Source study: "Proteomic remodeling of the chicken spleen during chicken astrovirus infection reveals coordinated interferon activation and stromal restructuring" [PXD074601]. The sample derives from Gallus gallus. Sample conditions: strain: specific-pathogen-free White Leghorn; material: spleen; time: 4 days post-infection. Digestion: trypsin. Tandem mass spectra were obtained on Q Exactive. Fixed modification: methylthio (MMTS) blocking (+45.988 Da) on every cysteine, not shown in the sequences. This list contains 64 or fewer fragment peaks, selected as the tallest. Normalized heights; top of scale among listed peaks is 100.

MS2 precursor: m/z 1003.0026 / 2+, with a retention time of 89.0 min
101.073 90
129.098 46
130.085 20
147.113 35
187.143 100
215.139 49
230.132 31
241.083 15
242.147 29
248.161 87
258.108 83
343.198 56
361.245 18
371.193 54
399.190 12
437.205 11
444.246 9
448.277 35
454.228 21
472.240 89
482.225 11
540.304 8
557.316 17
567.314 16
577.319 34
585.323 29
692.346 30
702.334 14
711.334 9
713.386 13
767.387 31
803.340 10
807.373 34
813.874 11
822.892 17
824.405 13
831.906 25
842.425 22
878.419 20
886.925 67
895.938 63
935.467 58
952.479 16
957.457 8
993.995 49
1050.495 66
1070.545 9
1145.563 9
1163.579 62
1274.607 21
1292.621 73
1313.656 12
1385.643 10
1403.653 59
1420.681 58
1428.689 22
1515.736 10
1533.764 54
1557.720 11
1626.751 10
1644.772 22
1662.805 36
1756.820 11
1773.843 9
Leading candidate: TLQELQELDKDDESLTK
Reliability: 0.99
Could also be: none
Mods: none
Mass error: +0.4 ppm
Explained intensity: 83%
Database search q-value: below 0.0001
Protein: Rho GDP dissociation inhibitor beta (ARHGDIB, F1NLT8)
Protein's organism: Gallus gallus
Observed mass: 2003.991 Da
Order not fixed by the main ion series: none
Fragment matches:
ion	m/z
y(1) +K	147.113
y(2) +T	248.161
y(3) +L	361.245
y(4) +S	448.277
y(5) +E	577.319
y(6) +D	692.346
y(7) +D	807.373
y(8) +K	935.467
y(9) +D	1050.495
y(10) +L	1163.579
y(11) +E	1292.621
y(12) +Q	1420.681
y(13) +L	1533.764
y(13)^2+	767.387
y(14) +E	1662.805
y(14)^2+	831.906
y(15)^2+ +Q	895.938
y(16)^2+ +L	952.479
b(2) +TL	215.139
b(3) +Q	343.198
b(4) +E	472.240
b(5) +L	585.323
b(6) +Q	713.386
b(7) +E	842.425
b(9) +LD	1070.545
b(11) +KD	1313.656
b(12) +D	1428.689
b(13) +E	1557.720
b(14) +S	1644.772
b(14)^2+	822.892
y(1)-NH3	130.085
y(10)-H2O	1145.563
y(11)-H2O	1274.607
y(12)-NH3	1403.653
y(12)-NH3^2+	702.334
y(15)-NH3	1773.843
y(15)-H2O^2+	886.925
b(4)-H2O	454.228
b(5)-H2O	567.314
b(14)-H2O	1626.751
b(14)-H2O^2+	813.874
a(2)	187.143
a(4)	444.246
p-H2O^2+	993.995
int QE	258.108
int LQE	371.193